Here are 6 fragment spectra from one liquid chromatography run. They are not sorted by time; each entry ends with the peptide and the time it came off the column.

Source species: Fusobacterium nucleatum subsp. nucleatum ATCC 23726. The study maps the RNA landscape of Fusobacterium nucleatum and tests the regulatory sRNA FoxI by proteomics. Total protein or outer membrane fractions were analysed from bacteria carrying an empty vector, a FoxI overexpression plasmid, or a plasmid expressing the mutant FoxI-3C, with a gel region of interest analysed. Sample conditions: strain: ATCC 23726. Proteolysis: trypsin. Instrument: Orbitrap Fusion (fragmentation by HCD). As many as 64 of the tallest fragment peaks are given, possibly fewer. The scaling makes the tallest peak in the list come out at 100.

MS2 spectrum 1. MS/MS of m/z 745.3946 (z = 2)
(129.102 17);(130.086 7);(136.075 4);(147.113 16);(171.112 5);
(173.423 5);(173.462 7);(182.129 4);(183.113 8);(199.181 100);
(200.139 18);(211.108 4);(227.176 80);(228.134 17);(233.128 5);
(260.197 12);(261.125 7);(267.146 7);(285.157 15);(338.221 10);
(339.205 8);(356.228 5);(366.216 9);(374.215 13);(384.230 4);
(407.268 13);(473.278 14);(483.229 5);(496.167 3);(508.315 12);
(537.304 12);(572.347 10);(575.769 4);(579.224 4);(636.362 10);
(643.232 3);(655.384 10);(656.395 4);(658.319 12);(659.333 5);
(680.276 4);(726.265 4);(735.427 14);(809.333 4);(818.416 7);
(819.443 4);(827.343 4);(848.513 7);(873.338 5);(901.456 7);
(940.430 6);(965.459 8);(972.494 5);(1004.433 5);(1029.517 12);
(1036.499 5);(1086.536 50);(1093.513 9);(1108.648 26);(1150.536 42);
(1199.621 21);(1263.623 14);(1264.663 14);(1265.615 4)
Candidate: ILIGGAM[Oxidation]M[Dioxidation]FTFLK
Conf.: high
Peaks accounted for: a2+ (199.181), b2+ (227.176), y10-CH4SO+ (1086.536), y10+ (1150.536), y11-CH4SO+ (1199.621), y1-H2O+ (129.102), int IGG (228.134), y1+ (147.113), y11+ (1263.623), y3+ (407.268), y4+ (508.315), y9-CH4SO+ (1029.517), y2+ (260.197), y5+ (655.384), y9+ (1093.513), y7+ (965.459), y6+ (818.416), y7-CH4SO+ (901.456), y1-NH3+ (130.086), int IG (171.112), y8+ (1036.499), y8-CH4SO+ (972.494), y7++ (483.229), y10++ (575.769)
tR = 35.1 min

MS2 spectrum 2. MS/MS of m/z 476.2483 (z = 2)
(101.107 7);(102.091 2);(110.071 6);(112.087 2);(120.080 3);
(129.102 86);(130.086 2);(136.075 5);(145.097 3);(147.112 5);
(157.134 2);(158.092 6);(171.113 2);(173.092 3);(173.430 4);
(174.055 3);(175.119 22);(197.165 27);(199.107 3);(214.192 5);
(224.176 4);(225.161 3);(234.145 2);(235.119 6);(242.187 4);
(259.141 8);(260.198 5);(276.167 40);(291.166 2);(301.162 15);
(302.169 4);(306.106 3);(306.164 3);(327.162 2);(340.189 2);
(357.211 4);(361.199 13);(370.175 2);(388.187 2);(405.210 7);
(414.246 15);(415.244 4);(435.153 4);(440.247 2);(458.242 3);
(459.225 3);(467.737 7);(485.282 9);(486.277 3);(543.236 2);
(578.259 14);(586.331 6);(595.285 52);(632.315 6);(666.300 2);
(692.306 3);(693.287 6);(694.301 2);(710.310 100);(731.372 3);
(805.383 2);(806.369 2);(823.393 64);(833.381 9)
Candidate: KIDW[Trp->Kynurenin]ETR
Conf.: high
Peaks accounted for: y5+ (710.310), y6+ (823.393), y4+ (595.285), y2+ (276.167), y1+ (175.119), y4-NH3+ (578.259), y2-NH3+ (259.141), parent-NH3++ (467.737), a1+ (101.107), y3+ (405.210), y1-NH3+ (158.092), y5-NH3+ (693.287), a2+ (214.192), b2-H2O+ (224.176), b3+ (357.211), b2+ (242.187), int DW[Trp->Kynurenin]E (435.153), int DW[Trp->Kynurenin] (306.106), b2-NH3+ (225.161), y5-H2O+ (692.306), immonium R-NH3 (112.087), b3-NH3+ (340.189), y3-NH3+ (388.187), y6-NH3+ (806.369), y6-H2O+ (805.383)
tR = 20.5 min

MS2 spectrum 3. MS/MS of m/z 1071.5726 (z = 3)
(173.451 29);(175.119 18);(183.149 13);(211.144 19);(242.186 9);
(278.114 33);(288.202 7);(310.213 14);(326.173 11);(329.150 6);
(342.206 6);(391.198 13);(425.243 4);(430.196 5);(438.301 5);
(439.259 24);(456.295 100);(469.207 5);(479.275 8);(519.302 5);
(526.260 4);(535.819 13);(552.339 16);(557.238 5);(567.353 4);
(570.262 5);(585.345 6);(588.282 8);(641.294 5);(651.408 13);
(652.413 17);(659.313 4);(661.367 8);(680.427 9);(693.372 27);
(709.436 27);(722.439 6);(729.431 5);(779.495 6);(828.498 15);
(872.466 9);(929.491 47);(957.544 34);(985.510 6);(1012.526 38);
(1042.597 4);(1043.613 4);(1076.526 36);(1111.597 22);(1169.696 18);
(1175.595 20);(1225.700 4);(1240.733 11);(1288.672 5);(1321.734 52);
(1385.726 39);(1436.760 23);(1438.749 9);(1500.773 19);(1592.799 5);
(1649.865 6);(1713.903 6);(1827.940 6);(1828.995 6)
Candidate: YNLKPLVEIVATGTGGVDPLVM[Oxidation]GM[Dioxidation]GPVPAIR
Conf.: high
Peaks accounted for: y4+ (456.295), y13-CH4SO+ (1321.734), y9+ (929.491), y13+ (1385.726), y10-CH4SO+ (1012.526), y10+ (1076.526), b8+ (957.544), b2+ (278.114), y7+ (709.436), y13++ (693.372), int PLVE (439.259), y14-CH4SO+ (1436.760), y11-CH4SO+ (1111.597), y11+ (1175.595), int PL (211.144), y14+ (1500.773), b10+ (1169.696), y1+ (175.119), y6+ (652.413), int PLVEI (552.339), b7+ (828.498), int PLV (310.213), int PLVEIV (651.408), b9++ (535.819), int PL-CO (183.149), b3+ (391.198), int DPL (326.173), b11+ (1240.733), int LK (242.186), y8+ (872.466), y13-CH4SO++ (661.367), b8++ (479.275), y2+ (288.202), y17-CH4SO+ (1649.865), int LVE (342.206), b10++ (585.345), b6+ (729.431), y12+ (1288.672), int VDPL (425.243)
tR = 36.7 min

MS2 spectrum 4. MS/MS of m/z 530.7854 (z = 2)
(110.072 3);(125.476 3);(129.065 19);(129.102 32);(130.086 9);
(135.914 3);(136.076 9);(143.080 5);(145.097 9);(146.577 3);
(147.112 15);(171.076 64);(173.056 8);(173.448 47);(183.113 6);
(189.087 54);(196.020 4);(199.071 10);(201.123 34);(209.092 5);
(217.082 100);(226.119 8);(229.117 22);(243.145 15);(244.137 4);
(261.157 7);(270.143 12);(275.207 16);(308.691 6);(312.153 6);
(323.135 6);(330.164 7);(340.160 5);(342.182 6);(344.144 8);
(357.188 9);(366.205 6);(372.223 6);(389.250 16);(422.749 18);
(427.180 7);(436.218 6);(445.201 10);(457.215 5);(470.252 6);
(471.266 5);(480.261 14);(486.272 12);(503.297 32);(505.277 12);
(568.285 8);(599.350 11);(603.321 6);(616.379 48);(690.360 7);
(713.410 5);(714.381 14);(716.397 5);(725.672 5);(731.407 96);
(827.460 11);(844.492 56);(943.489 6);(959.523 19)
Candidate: TDLDLNNKK
Conf.: very high
Peaks accounted for: b2+ (217.082), y6+ (731.407), y7+ (844.492), a2+ (189.087), y5+ (616.379), int DL-CO (201.123), y4+ (503.297), y1-H2O+ (129.102), int DL (229.117), y8+ (959.523), y7++ (422.749), y2+ (275.207), y3+ (389.250), int NK (243.145), y1+ (147.112), y6-NH3+ (714.381), y8++ (480.261), y4-NH3+ (486.272), y5-NH3+ (599.350), y7-NH3+ (827.460), b4+ (445.201), b2-H2O+ (199.071), int NNK (357.188), y1-NH3+ (130.086), int DLD (344.144), b3+ (330.164), b4-H2O+ (427.180), b3-H2O+ (312.153), y6++ (366.205), y3-NH3+ (372.223), y5++ (308.691)
tR = 24.4 min

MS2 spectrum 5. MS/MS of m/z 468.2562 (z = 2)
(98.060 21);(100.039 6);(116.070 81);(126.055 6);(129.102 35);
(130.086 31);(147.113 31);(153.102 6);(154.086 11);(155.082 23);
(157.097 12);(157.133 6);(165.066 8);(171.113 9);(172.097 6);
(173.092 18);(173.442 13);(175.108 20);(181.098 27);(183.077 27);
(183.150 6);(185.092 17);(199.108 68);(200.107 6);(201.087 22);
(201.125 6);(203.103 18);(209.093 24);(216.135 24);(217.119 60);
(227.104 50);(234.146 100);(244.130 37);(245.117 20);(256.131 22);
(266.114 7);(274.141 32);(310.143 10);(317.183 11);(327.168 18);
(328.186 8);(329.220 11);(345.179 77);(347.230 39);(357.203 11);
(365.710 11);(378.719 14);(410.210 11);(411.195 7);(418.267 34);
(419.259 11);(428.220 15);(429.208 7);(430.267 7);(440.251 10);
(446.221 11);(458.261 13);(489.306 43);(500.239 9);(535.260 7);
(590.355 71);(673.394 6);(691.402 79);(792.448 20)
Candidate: [Acetyl]-TTTTAAISK
Conf.: high
Peaks accounted for: y2+ (234.146), a1+ (116.070), y7+ (691.402), int TTAA (345.179), y6+ (590.355), a2+ (217.119), b2-H2O+ (227.104), y5+ (489.306), y3+ (347.230), int TAA (244.130), y1-H2O+ (129.102), y4+ (418.267), int TTA (274.141), y1+ (147.113), y1-NH3+ (130.086), y2-H2O+ (216.135), int TA-H2O (155.082), int TTA-H2O (256.131), y8+ (792.448), b2+ (245.117), int TT-CO (175.108), int TT (203.103), int TA (173.092), int TT-H2O (185.092), y3-H2O+ (329.220), b5-H2O+ (500.239), y4-NH3++ (201.125), y7-H2O+ (673.394)
tR = 18.9 min

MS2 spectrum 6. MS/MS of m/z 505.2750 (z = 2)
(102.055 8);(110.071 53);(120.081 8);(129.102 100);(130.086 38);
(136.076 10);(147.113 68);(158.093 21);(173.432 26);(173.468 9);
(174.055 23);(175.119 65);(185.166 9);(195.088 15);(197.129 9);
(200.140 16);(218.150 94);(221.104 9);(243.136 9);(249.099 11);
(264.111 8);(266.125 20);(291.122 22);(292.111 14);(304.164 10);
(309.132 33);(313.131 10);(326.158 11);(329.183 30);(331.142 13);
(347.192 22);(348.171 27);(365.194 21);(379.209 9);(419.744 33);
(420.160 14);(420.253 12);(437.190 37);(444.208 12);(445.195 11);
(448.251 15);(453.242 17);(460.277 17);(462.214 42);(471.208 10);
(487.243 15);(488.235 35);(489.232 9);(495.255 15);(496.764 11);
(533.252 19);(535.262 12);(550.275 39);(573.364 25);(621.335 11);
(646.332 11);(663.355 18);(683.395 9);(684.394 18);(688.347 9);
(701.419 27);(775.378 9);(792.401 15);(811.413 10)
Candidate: NGHQLIEAK
Conf.: very high
Peaks accounted for: y1-H2O+ (129.102), y2+ (218.150), y1+ (147.113), immonium H (110.071), b5+ (550.275), y1-NH3+ (130.086), b4+ (437.190), y7++ (419.744), b3+ (309.132), y3-H2O+ (329.183), y6+ (701.419), y5+ (573.364), b3-H2O+ (291.122), y3+ (347.192), int HQ (266.125), b5-NH3+ (533.252), b6+ (663.355), y6-NH3+ (684.394), y4+ (460.277), y2-H2O+ (200.140), int GH (195.088), y8++ (448.251), b7+ (792.401), b4-NH3+ (420.160), parent-NH3++ (496.764), b6-NH3+ (646.332), int IE (243.136), int HQL (379.209), b7-NH3+ (775.378), immonium E (102.055)
tR = 21.2 min